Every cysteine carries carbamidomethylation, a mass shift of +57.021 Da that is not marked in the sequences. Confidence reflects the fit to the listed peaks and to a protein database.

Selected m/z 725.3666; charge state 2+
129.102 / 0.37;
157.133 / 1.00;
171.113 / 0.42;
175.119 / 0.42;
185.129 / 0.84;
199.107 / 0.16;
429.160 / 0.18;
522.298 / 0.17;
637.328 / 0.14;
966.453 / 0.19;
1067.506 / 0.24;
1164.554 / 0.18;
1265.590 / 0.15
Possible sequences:
#1 AITPTDDVDAYLR (confidence 0.99)
Formula: C63H100N16O23 | Bond coverage: 7 of 12 | Stretches of unproven order: A1-I2, D6-V8, A10-L12
Annotated peaks:
mz,ion
157.133,a2
185.129,b2
171.113,internal-TP-CO
175.119,y1
1067.506,y9
966.453,y8
429.160,internal-PTDD
1164.554,y10
522.298,y4
199.107,internal-TP
1265.590,y11
637.328,y5

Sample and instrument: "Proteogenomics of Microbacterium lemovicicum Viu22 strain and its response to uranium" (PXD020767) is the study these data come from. Sample source (organism): Microbacterium sp. LEw-1055. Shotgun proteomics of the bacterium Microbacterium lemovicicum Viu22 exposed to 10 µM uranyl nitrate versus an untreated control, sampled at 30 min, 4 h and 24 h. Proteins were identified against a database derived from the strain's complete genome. Proteolysis was carried out with trypsin. Acquisition instrument: Q Exactive HF.